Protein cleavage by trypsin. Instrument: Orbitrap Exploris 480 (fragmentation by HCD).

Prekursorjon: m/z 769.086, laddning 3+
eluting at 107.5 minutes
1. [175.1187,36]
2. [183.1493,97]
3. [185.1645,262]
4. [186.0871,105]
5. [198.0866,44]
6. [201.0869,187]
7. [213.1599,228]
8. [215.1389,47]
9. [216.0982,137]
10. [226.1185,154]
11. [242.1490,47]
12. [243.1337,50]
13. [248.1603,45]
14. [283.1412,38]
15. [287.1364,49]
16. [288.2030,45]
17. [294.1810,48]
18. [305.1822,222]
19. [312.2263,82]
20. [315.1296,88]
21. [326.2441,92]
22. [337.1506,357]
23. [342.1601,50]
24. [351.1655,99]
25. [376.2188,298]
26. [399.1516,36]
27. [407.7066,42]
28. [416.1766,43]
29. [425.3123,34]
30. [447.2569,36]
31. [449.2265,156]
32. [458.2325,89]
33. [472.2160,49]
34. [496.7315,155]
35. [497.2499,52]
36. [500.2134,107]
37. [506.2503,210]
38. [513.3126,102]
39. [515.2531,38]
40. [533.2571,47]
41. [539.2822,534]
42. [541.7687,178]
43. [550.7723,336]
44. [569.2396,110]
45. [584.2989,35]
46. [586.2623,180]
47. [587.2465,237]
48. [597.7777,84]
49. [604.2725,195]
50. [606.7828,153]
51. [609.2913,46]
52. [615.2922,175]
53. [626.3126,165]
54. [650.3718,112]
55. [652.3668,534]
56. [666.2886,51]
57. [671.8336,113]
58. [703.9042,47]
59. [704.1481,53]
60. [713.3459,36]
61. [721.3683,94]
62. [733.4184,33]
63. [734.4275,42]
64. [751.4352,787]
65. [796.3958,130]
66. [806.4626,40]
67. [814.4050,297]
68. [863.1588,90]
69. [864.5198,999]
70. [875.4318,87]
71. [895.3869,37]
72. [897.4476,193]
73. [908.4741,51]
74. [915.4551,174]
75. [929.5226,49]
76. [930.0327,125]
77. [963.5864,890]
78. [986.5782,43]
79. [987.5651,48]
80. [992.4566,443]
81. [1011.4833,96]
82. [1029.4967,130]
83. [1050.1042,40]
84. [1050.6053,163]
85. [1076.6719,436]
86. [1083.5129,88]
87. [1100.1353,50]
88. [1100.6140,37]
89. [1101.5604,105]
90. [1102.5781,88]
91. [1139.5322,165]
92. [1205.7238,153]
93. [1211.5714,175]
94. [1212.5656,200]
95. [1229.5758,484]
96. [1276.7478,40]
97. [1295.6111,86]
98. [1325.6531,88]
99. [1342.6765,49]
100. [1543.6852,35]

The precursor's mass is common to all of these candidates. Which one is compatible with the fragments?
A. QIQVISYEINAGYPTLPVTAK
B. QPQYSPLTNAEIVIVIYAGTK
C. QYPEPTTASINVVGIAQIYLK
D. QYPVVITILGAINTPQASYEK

Best fit: B

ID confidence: secure, 98%
Assignments:
248.16 y2+
305.18 y3+
376.22 y4+
539.28 y5+
652.37 y6+
751.44 y7+
864.52 y8+
963.59 y9+
1076.67 y10+
1205.72 y11+
1276.75 y12+
226.12 b2+
604.27 b5+
814.41 b7+
915.46 b8+
1029.50 b9+
1229.58 b11+
733.42 y7-H2O+
337.15 b3-NH3+
500.21 b4-NH3+
586.26 b5-H2O+
587.25 b5-NH3+
796.40 b7-H2O+
897.45 b8-H2O+
1011.48 b9-H2O+
1083.51 b10-NH3+
1211.57 b11-H2O+
185.16 int(IV-CO)
186.09 int(NA)
198.09 int(TN-H2O)
201.09 int(AE)
213.16 int(IV)
215.14 int(LT)
216.10 int(TN)
243.13 int(EI)
287.14 int(TNA)
312.23 int(VIV)
315.13 int(NAE)
326.24 int(IVI)
416.18 int(TNAE)
425.31 int(IVIV)
447.26 int(VIYA)
626.31 int(PLTNAE)
1212.57 b11-H2O+ M+1